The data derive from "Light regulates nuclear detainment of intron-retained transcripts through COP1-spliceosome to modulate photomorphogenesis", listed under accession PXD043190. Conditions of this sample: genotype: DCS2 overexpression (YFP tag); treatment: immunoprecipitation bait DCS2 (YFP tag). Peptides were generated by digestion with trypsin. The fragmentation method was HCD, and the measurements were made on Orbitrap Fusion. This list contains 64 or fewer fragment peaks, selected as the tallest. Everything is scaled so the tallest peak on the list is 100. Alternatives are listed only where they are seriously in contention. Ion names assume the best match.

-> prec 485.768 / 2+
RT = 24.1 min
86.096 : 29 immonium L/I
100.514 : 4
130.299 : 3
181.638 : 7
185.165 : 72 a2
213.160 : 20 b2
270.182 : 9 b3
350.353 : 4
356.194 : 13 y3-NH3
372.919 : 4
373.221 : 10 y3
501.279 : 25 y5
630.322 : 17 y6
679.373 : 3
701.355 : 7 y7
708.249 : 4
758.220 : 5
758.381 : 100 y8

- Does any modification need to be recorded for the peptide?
  No, none to report.

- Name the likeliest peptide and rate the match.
  LVGAEGAPTR
ID confidence: 99%

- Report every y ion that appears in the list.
  y3, y5, y6, y7 and y8.

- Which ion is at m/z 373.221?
  You are looking at y3 at m/z 373.221, which corresponds to the last 3 residues (PTR), charge 1+.